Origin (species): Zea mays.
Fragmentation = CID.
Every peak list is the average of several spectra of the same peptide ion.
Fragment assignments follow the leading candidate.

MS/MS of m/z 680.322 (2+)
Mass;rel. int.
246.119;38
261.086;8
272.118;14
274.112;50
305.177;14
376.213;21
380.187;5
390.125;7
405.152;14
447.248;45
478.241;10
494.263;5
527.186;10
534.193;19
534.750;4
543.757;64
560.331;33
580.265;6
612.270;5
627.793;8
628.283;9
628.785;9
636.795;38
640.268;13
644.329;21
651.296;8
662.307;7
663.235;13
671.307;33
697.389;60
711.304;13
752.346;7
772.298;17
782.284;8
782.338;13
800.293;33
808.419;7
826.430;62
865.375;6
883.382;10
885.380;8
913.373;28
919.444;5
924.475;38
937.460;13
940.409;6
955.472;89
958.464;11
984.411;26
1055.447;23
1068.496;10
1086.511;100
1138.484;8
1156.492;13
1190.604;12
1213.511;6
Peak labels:
y3 +TGK 305.177
y4 +A 376.213
y5 +A 447.248
y6 +I 560.331
y7 +H 697.389
y8 +E 826.430
y9 +Q[Deamidated] 955.472
y9(2+) 478.241
y10 +M 1086.511
y10(2+) 543.757
y11(2+) +W 636.795
b2 +SW 274.112
b3 +M 405.152
b4 +Q[Deamidated] 534.193
b5 +E 663.235
b6 +H 800.293
b7 +I 913.373
b8 +A 984.411
b9 +A 1055.447
b10 +T 1156.492
b11 +G 1213.511
y8-H2O 808.419
y9-H2O 937.460
y10-H2O 1068.496
y10-H2O(2+) 534.750
y11-H2O(2+) 627.793
y11-NH3(2+) 628.283
b6-H2O 782.284
b10-H2O 1138.484
a2 246.119
a6 772.298
a7 885.380
prec-H2O(2+) 671.307
int. MQ[Deamidated] 261.086
int. EHI 380.187
int. MQ[Deamidated]E 390.125
int. MQ[Deamidated]EH 527.186
y11-NH3(2+) isotope 628.785
Proposed sequence: SWMQ[Deamidated]EHIAATGK
ID confidence: 99%
Modified residues: deamidation on Q4
Calculated mass: 1358.6289 Da
Share of listed intensity explained: 83%
Stretches of unproven order: none